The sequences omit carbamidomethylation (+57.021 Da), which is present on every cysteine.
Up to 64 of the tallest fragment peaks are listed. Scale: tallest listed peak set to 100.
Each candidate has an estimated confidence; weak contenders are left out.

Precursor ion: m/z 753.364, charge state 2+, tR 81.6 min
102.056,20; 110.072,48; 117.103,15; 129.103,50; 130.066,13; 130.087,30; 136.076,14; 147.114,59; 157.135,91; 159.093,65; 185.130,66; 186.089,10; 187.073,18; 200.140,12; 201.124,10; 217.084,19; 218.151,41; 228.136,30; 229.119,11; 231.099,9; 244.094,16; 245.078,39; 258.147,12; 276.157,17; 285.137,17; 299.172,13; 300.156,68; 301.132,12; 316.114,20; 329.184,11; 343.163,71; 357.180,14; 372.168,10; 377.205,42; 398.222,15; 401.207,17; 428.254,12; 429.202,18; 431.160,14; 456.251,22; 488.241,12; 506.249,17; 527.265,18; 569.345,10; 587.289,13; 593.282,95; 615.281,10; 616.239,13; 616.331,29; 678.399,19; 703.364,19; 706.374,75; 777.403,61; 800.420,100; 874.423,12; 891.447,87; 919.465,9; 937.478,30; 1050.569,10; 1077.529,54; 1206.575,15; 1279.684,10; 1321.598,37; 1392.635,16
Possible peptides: {"LADEWNALSETEK": "firm"}
Modifications: none
Formula: C65H100N16O25
Calculated monoisotopic mass: 1504.7046 Da
Matched intensity: 62%
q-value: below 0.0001
From protein: Gcf1p (GCF1, Q59QB8)
Position in protein: 189-201
Measured neutral mass: 1504.713 Da
Residues the ladder does not order: A7-L8
Peak assignments: y1 = 147.11 | y2 = 276.16 | y3 = 377.21 | y4 = 506.25 | y5 = 593.28 | y7 = 777.40 | y8 = 891.45 | y9 = 1077.53 | y10 = 1206.58 | y11 = 1321.60 | y12 = 1392.64 | b2 = 185.13 | b3 = 300.16 | b4 = 429.20 | b5 = 615.28 | y1-18 = 129.10 | y1-17 = 130.09 | y2-18 = 258.15 | y4-18 = 488.24 | y8-17 = 874.42 | a2 = 157.14 | a4 = 401.21 | a5 = 587.29 | internal-NA = 186.09 | internal-AD = 187.07 | internal-LS = 201.12 | internal-SE = 217.08 | internal-ET = 231.10 | internal-DE = 245.08 | internal-NAL = 299.17 | internal-WN = 301.13 | internal-ADE = 316.11 | internal-WNA = 372.17 | internal-DEW = 431.16 | imm(E) = 102.06 | imm(W) = 159.09

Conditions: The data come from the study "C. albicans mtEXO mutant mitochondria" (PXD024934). The biological source of the sample is Candida albicans. Experimental condition: material: isolated mitochondria; extract: FASP trypsin digest. Digest: trypsin. Tandem mass spectra were obtained on LTQ Orbitrap Elite by means of HCD fragmentation.